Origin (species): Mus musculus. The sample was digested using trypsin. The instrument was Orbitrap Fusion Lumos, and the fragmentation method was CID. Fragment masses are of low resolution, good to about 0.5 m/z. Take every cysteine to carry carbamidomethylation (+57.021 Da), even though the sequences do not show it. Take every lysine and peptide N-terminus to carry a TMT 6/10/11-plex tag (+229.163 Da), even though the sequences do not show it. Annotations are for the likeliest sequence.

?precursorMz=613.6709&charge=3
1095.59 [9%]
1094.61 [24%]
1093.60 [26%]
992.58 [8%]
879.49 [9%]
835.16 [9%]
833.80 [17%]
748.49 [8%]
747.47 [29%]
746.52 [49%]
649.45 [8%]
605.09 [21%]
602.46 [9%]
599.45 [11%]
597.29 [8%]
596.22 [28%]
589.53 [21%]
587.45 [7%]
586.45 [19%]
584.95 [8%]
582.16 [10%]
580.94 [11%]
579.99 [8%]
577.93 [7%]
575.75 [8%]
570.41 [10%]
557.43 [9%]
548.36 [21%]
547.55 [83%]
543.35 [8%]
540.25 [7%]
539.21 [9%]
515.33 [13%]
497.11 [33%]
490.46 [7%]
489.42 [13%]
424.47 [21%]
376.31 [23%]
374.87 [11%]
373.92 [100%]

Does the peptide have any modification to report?
No, none.

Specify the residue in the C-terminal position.
Residue: lysine (K).

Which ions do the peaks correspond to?
376.31 y1, 489.42 y2, 649.45 y3, 746.52 y4, 373.92 y4^2, 424.47 y5^2, 879.49 b5, 992.58 b6, 497.11 b6^2, 1093.60 b7, 547.55 b7^2, 747.47 y4+i

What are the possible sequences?
LDYEEITPCLK (prob. 99%)

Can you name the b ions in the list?
b5, b6 and b7.

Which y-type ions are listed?
y1, y2, y3, y4 and y5.